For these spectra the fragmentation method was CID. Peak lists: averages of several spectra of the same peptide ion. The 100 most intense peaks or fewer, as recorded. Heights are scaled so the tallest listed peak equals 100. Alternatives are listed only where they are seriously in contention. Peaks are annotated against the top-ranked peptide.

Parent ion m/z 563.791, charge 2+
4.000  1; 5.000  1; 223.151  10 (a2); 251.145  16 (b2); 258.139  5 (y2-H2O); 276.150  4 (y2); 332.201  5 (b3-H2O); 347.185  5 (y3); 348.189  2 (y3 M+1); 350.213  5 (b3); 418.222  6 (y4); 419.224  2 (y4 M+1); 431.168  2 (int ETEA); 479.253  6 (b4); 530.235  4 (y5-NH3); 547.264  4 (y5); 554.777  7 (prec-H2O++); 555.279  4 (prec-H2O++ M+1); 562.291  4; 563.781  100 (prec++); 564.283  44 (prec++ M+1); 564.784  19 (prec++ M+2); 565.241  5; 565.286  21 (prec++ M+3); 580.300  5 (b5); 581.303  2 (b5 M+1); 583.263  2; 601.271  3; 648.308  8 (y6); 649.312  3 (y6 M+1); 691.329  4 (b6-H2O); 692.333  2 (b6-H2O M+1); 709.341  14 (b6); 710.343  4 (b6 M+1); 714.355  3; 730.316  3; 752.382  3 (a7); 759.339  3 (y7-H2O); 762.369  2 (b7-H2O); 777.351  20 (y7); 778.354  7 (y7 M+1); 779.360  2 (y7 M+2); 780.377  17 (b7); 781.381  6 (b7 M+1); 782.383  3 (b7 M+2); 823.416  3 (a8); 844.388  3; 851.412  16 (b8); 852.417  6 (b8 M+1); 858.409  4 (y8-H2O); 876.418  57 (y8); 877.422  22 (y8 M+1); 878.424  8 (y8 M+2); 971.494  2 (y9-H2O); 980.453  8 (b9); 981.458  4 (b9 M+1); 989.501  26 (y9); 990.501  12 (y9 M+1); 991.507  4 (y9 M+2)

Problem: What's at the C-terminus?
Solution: K (lysine).

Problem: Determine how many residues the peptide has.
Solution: The peptide is 10 residues long.

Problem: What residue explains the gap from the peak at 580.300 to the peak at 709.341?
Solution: The spacing of 129.041 matches glutamate (E), whose residue mass is 129.043.

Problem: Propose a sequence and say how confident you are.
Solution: HLVETEAAEK (almost certain, 99%)

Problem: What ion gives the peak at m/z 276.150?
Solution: Ion: y2. m/z: 276.150. Corresponds to the last 2 residues (EK), charge 1+.

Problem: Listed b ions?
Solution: b2, b3, b4, b5, b6, b7, b8 and b9.

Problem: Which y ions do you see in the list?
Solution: y2, y3, y4, y5, y6, y7, y8 and y9.